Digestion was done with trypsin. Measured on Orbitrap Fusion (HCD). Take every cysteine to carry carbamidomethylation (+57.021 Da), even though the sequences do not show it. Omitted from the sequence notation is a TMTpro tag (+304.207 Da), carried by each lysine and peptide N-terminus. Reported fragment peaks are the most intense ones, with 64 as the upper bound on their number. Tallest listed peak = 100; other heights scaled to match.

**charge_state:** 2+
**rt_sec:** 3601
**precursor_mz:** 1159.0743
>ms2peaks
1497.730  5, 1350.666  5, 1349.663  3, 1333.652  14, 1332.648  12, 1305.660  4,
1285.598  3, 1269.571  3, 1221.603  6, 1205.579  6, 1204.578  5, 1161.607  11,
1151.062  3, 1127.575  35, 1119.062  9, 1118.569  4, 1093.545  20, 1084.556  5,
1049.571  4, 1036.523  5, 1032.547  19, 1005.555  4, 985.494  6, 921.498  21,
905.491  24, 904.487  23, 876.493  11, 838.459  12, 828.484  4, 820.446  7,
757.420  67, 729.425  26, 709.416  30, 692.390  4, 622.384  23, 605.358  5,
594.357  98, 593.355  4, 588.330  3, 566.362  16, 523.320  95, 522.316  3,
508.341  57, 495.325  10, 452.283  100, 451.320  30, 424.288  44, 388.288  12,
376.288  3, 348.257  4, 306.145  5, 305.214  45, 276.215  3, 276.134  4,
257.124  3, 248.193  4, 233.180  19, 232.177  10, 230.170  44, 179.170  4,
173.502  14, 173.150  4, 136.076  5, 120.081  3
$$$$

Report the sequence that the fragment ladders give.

Precursor m/z 1159.0743, charge 2+, neutral mass 2316.134 Da.

y series, reading in from the C-terminus, initial value water plus a proton (19.018):
y1 451.320: +432.302 = K(+304.21)
y2 508.341: +57.021 = G
y3 622.384: +114.043 = N
y4 709.416: +87.032 = S
y5 838.459: +129.043 = E
y6 985.494: +147.035 = M(+15.99)
y(n) 1285.598: +300.104 = a gap (could be H + Y, or N + W, in either order)
The last y ion falls 1031.54 short of MH+, which corresponds to a stretch that the mass alone does not identify

Take a proton (1.007) as the start and read the b series from the N-terminus:
b1 452.283: +451.276 = F with the terminal +304.21
b2 523.320: +71.037 = A
b3 594.357: +71.037 = A
b4 757.420: +163.063 = Y
b5 904.487: +147.067 = F
b6 1032.547: +128.060 = Q
b(n) 1332.648: +300.101 = a stretch that the mass alone does not identify

From these steps alone: FAAYFQ(300.101 Da)M[+15.9949]ESNGK.

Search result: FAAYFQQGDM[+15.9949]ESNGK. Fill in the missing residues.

300.101 Da is QGD, whose residues add up to 300.107.
Its calculated mass is 2316.134 Da, and the precursor gives 2316.134.

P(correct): 99%
Interpreted peaks: F immonium = 120.081, Y immonium = 136.076, QQ internal = 257.124, FQ internal = 276.134, tag ion = 305.214, AAY internal = 306.145, a1 = 424.288, y1 = 451.320, b1 = 452.283, a2 = 495.325, y2 = 508.341, b2 = 523.320, a3 = 566.362, b3 = 594.357, y3-17 = 605.358, y3 = 622.384, y4-17 = 692.390, y4 = 709.416, a4 = 729.425, b4 = 757.420, y5-18 = 820.446, y5 = 838.459, a5 = 876.493, b5 = 904.487, b5+i = 905.491, y6-64 = 921.498, y6 = 985.494, b6 = 1032.547, y7-64 = 1036.523, y8-64 = 1093.545, y9-64 = 1221.603, y9 = 1285.598, b9 = 1332.648, b9+i = 1333.652, y10-64 = 1349.663, y10-64+i = 1350.666